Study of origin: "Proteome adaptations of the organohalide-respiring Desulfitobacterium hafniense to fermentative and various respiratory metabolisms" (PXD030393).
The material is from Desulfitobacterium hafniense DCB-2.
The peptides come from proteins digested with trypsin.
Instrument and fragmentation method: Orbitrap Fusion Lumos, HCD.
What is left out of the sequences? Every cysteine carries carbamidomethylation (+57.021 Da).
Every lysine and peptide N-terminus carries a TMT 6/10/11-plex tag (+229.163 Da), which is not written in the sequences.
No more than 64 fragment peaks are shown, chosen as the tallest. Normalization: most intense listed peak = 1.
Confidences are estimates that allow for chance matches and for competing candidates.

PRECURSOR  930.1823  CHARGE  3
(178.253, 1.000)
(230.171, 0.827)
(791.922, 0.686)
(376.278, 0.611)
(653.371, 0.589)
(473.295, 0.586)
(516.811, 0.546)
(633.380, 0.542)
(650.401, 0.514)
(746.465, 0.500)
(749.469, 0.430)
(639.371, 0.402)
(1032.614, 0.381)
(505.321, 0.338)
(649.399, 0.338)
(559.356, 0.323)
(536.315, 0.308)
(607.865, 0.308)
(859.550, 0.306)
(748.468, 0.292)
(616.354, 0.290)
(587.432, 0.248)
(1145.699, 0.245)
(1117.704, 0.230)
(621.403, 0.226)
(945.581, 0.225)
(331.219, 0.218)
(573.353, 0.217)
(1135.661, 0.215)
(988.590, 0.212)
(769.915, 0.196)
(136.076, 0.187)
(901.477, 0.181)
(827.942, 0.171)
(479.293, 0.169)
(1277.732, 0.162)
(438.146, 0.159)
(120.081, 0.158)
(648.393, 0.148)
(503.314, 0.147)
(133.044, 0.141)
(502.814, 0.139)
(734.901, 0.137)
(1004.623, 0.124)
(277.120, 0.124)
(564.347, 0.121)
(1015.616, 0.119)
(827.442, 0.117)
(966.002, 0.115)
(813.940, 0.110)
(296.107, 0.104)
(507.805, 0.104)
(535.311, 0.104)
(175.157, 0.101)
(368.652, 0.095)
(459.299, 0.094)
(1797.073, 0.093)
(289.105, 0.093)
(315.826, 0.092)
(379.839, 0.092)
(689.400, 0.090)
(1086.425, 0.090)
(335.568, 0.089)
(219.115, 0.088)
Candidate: KGTAESICYNAFELIQEK
P(correct): 99%
Other contenders: -
PTMs: only the fixed ones
Theoretical neutral mass: 2787.5086 Da
Precursor error: +5.9 ppm
Explained intensity: 57%
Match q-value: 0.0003
Protein's organism: Desulfitobacterium hafniense
Peak annotations:
(178.253, 1.000) "none"
(230.171, 0.827) "tag ion"
(791.922, 0.686) "b10++"
(376.278, 0.611) "y1"
(653.371, 0.589) "b8++"
(473.295, 0.586) "b5++"
(516.811, 0.546) "b6++"
(633.380, 0.542) "y3"
(650.401, 0.514) "none"
(746.465, 0.500) "y4"
(749.469, 0.430) "none"
(639.371, 0.402) "none"
(1032.614, 0.381) "b6"
(505.321, 0.338) "y2"
(649.399, 0.338) "none"
(559.356, 0.323) "none"
(536.315, 0.308) "none"
(607.865, 0.308) "none"
(859.550, 0.306) "y5"
(748.468, 0.292) "none"
(616.354, 0.290) "y3-NH3"
(587.432, 0.248) "b1"
(1145.699, 0.245) "b7"
(1117.704, 0.230) "a7"
(621.403, 0.226) "none"
(945.581, 0.225) "b5"
(331.219, 0.218) "none"
(573.353, 0.217) "b7++"
(1135.661, 0.215) "y7"
(988.590, 0.212) "y6"
(769.915, 0.196) "none"
(136.076, 0.187) "immonium Y"
(901.477, 0.181) "none"
(827.942, 0.171) "b11++ isotope"
(479.293, 0.169) "none"
(1277.732, 0.162) "none"
(438.146, 0.159) "internal CYN"
(120.081, 0.158) "immonium F"
(648.393, 0.148) "none"
(503.314, 0.147) "none"
(133.044, 0.141) "immonium C(cam)"
(502.814, 0.139) "none"
(734.901, 0.137) "b9++"
(1004.623, 0.124) "a6"
(277.120, 0.124) "internal FE"
(564.347, 0.121) "b7-H2O++"
(1015.616, 0.119) "none"
(827.442, 0.117) "b11++"
(966.002, 0.115) "none"
(813.940, 0.110) "none"
(296.107, 0.104) "none"
(507.805, 0.104) "b6-H2O++"
(535.311, 0.104) "none"
(175.157, 0.101) "none"
(368.652, 0.095) "none"
(459.299, 0.094) "none"
(1797.073, 0.093) "none"
(289.105, 0.093) "none"
(315.826, 0.092) "none"
(379.839, 0.092) "none"
(689.400, 0.090) "none"
(1086.425, 0.090) "none"
(335.568, 0.089) "none"
(219.115, 0.088) "internal AF"